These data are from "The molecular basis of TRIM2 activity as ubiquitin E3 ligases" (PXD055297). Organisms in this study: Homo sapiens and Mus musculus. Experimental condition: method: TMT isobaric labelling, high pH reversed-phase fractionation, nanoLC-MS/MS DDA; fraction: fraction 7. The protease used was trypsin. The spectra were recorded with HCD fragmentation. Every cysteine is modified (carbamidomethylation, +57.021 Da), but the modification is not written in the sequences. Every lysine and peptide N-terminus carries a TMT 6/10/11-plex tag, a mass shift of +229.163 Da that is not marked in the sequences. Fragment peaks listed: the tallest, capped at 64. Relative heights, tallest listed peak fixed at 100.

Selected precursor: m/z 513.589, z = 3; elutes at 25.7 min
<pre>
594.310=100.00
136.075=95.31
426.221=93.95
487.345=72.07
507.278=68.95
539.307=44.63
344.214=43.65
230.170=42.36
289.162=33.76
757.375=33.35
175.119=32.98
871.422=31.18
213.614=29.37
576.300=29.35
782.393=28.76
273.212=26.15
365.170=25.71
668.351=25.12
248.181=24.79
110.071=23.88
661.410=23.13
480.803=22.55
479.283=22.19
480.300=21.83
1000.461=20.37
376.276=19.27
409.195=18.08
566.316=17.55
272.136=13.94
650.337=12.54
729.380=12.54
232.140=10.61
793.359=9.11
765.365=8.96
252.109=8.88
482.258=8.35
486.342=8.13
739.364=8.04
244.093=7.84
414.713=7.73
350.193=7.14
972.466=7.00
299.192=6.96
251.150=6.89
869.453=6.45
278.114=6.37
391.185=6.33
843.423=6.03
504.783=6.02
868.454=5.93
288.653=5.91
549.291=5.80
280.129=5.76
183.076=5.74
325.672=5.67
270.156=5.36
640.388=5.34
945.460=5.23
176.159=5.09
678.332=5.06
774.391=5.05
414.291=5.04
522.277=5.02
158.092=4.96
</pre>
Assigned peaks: 175.12 (y_1), 289.16 (y_2), 426.22 (y_3), 213.61 (y_3++), 539.31 (y_4), 270.16 (y_4++), 668.35 (y_5), 782.39 (y_6), 945.46 (y_7), 344.21 (b_1), 507.28 (b_2), 594.31 (b_3), 757.38 (b_4), 871.42 (b_5), 1000.46 (b_6), 158.09 (y_1-NH3), 272.14 (y_2-NH3), 409.20 (y_3-NH3), 522.28 (y_4-NH3), 650.34 (y_5-H2O), 325.67 (y_5-H2O++), 765.37 (y_6-NH3), 576.30 (b_3-H2O), 739.36 (b_4-H2O), 479.28 (a_2), 566.32 (a_3), 729.38 (a_4), 843.42 (a_5), 972.47 (a_6), 244.09 (internal NE), 251.15 (internal IH), 252.11 (internal HN), 278.11 (internal YN), 110.07 (imm. H), 136.08 (imm. Y), 230.17 (intact tag)
Putative peptide: NYSYNEIHNR, secure
Elemental formula: C64[13C]4H100N19[15N]O21
Monoisotopic mass: 1537.7476 Da
Matched intensity: 72%
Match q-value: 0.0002